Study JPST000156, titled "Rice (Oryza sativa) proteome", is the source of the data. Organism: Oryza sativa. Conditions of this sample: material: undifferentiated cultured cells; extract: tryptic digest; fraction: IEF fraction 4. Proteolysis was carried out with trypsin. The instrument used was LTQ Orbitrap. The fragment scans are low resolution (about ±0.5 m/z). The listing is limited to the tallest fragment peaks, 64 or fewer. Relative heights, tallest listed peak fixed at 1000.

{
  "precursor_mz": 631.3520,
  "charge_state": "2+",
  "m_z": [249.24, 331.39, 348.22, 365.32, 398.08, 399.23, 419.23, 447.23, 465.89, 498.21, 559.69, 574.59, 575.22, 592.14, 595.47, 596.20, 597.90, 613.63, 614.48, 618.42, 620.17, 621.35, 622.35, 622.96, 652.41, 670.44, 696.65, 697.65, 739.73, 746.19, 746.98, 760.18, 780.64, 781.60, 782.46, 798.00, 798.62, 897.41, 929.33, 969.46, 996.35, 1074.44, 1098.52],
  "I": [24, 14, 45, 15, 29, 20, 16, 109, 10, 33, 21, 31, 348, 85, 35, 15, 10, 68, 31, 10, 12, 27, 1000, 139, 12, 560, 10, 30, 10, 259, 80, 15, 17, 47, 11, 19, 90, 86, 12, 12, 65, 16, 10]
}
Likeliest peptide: QHVVQPPTVEK
Confidence: 90%
Mods: none
Elemental formula: C56H92N16O17
Calculated mass: 1260.6826 Da
Precursor error: +5.4 ppm
Explained intensity: 68%
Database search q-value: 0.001
Assignments:
  348.22 b3-NH3
  447.23 b4-NH3
  575.22 b5-NH3
  592.14 b5
  622.35 precursor-H2O(2+)
  670.44 y6
  798.62 y7
  897.41 y8
  996.35 y9